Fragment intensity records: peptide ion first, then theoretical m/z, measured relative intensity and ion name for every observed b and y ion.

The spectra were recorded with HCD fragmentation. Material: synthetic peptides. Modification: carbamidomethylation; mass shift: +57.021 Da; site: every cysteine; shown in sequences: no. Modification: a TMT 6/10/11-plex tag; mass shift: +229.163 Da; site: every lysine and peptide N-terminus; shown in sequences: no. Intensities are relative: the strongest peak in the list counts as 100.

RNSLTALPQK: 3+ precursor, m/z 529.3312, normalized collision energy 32
250.6608 <1> "b2^2"
294.1768 <3> "b3^2"
301.1972 <59> "y3^2"
350.7188 <2> "b4^2"
357.7392 <4> "y4^2"
376.2757 <20> "y1"
401.2426 <12> "b5^2"
436.7612 <61> "b6^2"
493.3032 <74> "b7^2"
504.3343 <17> "y2"
541.8296 <4> "b8^2"
601.3871 <100> "y3"
605.8589 <2> "b9^2"
700.4304 <1> "b4"
714.4711 <6> "y4"
785.5082 <3> "y5"
801.4780 <3> "b5"
872.5151 <19> "b6"
886.5559 <1> "y6"
985.5992 <17> "b7"

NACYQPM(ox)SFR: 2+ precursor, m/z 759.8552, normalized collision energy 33
175.1190 <30> "y1"
322.1874 <11> "y2"
344.2131 <40> "b1"
409.2194 <7> "y3"
415.2502 <26> "b2"
575.2809 <31> "b3"
653.3076 <13> "y5"
738.3442 <27> "b4"
781.3661 <9> "y6"
866.4028 <100> "b5"
944.4294 <6> "y7"
1104.4601 <7> "y8"
1175.4972 <4> "y9"
1197.5229 <3> "b8"

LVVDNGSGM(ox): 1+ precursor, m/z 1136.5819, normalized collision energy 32
166.0532 <1> "y1"
223.0747 <2> "y2"
343.2543 <54> "b1"
442.3227 <77> "b2"
481.1711 <1> "y5"
541.3911 <48> "b3"
656.4180 <100> "b4"
770.4610 <29> "b5"
827.4824 <19> "b6"
914.5145 <21> "b7"
971.5359 <19> "b8"

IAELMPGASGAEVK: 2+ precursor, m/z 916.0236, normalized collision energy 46
343.2543 <42> "b1"
376.2757 <22> "y1"
414.2914 <44> "b2"
475.3441 <11> "y2"
543.3340 <100> "b3"
604.3867 <4> "y3"
656.4180 <26> "b4"
675.4238 <2> "y4"
732.4453 <3> "y5"
787.4586 <6> "b5"
819.4774 <2> "y6"
890.5145 <1> "y7"
947.5359 <2> "y8"
1044.5887 <3> "y9"

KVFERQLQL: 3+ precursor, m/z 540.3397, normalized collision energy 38
132.1019 <46> "y1"
260.1605 <30> "y2"
294.2177 <93> "b1^2"
343.7519 <65> "b2^2"
373.2445 <9> "y3"
417.2861 <59> "b3^2"
481.8074 <94> "b4^2"
559.8580 <100> "b5^2"
587.4281 <6> "b1"
623.8873 <15> "b6^2"
657.4042 <22> "y5"
680.4293 <24> "b7^2"
744.4586 <15> "b8^2"
786.4468 <9> "y6"
933.5153 <22> "y7"
962.6075 <4> "b4"
1032.5836 <22> "y8"

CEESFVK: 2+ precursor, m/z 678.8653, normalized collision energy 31
376.2757 <100> "y1"
390.2009 <50> "b1"
475.3441 <37> "y2"
519.2435 <58> "b2"
622.4125 <33> "y3"
648.2861 <69> "b3"
709.4446 <79> "y4"
735.3181 <38> "b4"
838.4872 <54> "y5"
882.3865 <52> "b5"
967.5298 <61> "y6"
981.4549 <78> "b6"

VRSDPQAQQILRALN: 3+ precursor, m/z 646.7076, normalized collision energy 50
133.0608 <9> "y1"
243.1735 <29> "b2^2"
246.1448 <1> "y2"
286.6895 <11> "b3^2"
329.2386 <17> "b1"
344.2030 <100> "b4^2"
392.7294 <3> "b5^2"
456.7587 <10> "b6^2"
473.2831 <2> "y4"
478.2878 <4> "y8^2"
485.3397 <2> "b2"
492.2772 <5> "b7^2"
556.3065 <8> "b8^2"
572.3718 <3> "b3"
586.3671 <2> "y5"
620.3358 <5> "b9^2"
687.3987 <19> "b4"
699.4512 <1> "y6"
912.5101 <1> "b6"
955.5684 <3> "y8"
983.5472 <1> "b7"

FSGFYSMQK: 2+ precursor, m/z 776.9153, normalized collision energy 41
376.2757 <93> "y1"
377.2386 <87> "b1"
464.2707 <68> "b2"
504.3343 <50> "y2"
521.2921 <90> "b3"
635.3748 <38> "y3"
668.3605 <100> "b4"
722.4068 <54> "y4"
831.4238 <60> "b5"
885.4702 <24> "y5"
918.4559 <57> "b6"
1032.5386 <8> "y6"
1176.5920 <14> "y8"
1177.5549 <12> "b8"

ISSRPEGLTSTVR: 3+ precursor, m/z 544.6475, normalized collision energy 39
175.1190 <100> "y1"
274.1874 <9> "y2"
337.2133 <38> "b4^2"
343.2543 <23> "b1"
375.2350 <7> "y3"
385.7397 <1> "b5^2"
430.2863 <17> "b2"
450.2610 <21> "b6^2"
462.2671 <15> "y4"
478.7718 <11> "b7^2"
480.2614 <11> "y9^2"
517.3184 <17> "b3"
535.3138 <16> "b8^2"
558.3120 <2> "y10^2"
563.3148 <35> "y5"
585.8376 <17> "b9^2"
601.8280 <3> "y11^2"
629.3536 <27> "b10^2"
645.3441 <20> "y12^2"
673.4194 <2> "b4"
676.3988 <8> "y6"
679.8775 <32> "b11^2"
729.4117 <17> "b12^2"
733.4203 <42> "y7"
862.4629 <11> "y8"
959.5156 <39> "y9"

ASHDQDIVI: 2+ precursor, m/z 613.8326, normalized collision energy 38
231.1703 <2> "y2"
320.6662 <9> "b4^2"
384.6955 <12> "b5^2"
388.2393 <2> "b2"
442.2090 <100> "b6^2"
498.7510 <5> "b7^2"
525.2983 <4> "b3"
640.3252 <6> "b4"
883.4107 <6> "b6"
996.4948 <1> "b7"

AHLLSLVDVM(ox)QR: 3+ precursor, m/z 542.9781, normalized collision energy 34
175.1190 <6> "y1"
219.6367 <17> "b2^2"
275.1443 <2> "y4^2"
276.1788 <52> "b3^2"
301.2073 <7> "b1"
303.1775 <4> "y2"
332.7208 <32> "b4^2"
376.2368 <65> "b5^2"
382.1920 <3> "y6^2"
432.7789 <6> "b6^2"
438.2662 <100> "b2"
450.2129 <6> "y3"
539.8265 <6> "b8^2"
549.2814 <15> "y4"
551.3503 <44> "b3"
664.3083 <31> "y5"
664.4344 <7> "b4"
751.4664 <7> "b5"
763.3767 <22> "y6"
864.5505 <2> "b6"
876.4608 <5> "y7"
963.4928 <15> "y8"
1076.5769 <2> "y9"

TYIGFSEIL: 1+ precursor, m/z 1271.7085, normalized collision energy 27
331.2179 <16> "b1"
494.2812 <37> "b2"
607.3653 <70> "b3"
664.3867 <31> "b4"
778.4345 <3> "y7"
811.4551 <52> "b5"
898.4872 <31> "b6"
941.4979 <4> "y8"
1027.5298 <84> "b7"
1140.6139 <100> "b8"